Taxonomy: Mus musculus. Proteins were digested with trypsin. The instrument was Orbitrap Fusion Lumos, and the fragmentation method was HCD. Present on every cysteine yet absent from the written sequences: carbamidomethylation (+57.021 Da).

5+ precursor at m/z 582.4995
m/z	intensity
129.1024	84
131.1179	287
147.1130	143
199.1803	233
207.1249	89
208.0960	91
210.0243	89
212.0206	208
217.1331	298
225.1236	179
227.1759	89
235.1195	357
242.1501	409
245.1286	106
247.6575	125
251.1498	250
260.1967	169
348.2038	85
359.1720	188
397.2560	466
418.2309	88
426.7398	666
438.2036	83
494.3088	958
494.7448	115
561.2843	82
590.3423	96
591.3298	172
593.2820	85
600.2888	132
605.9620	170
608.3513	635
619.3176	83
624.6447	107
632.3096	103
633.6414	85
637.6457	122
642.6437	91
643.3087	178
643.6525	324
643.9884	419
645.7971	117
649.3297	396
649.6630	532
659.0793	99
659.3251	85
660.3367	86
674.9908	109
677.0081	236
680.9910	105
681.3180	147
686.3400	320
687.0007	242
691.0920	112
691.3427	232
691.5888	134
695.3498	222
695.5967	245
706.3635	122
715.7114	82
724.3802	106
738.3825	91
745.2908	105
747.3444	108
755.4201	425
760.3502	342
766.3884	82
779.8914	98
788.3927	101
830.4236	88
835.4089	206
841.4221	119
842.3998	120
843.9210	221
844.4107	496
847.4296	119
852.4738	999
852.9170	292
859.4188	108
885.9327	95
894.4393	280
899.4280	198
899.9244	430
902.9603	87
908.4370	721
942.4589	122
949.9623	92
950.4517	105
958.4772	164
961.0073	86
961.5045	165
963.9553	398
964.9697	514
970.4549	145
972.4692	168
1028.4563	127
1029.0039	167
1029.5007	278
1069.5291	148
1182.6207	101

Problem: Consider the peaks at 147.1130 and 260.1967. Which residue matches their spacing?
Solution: Gap 113.0837: leucine or isoleucine (L/I), residue mass 113.0841.

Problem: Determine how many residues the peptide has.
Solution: The peptide has 25 residues.

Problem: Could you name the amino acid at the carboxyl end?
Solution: Lysine, symbol K.

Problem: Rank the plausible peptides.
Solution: IQEETHHLVEAIREEGGQPFNPHLK [99%]

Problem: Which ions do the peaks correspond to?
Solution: 147.1130 -> y1 +K; 260.1967 -> y2 +L; 397.2560 -> y3 +H; 494.3088 -> y4 +P; 247.6575 -> y4^2+; 608.3513 -> y5 +N; 755.4201 -> y6 +F; 852.4738 -> y7 +P; 426.7398 -> y7^2+; 961.0073 -> y17^2+; 724.3802 -> y19^3+ +HL; 242.1501 -> b2 +IQ; 438.2036 -> b7^2+; 494.7448 -> b8^2+ +L; 624.6447 -> b16^3+; 964.9697 -> b17^2+ +G; 643.6525 -> b17^3+; 1029.0039 -> b18^2+ +Q; 686.3400 -> b18^3+; 129.1024 -> y1-H2O; 591.3298 -> y5-NH3; 418.2309 -> y7-NH3^2+; 902.9603 -> y16-NH3^2+; 225.1236 -> b2-NH3; 600.2888 -> b10-NH3^2+; 348.2038 -> int(PHL); 359.1720 -> int(PFN); 593.2820 -> int(PFNPH); 706.3635 -> int(PFNPHL); 643.9884 -> b17^3+ isotope; 961.5045 -> y17^2+ isotope; 1029.5007 -> b18^2+ isotope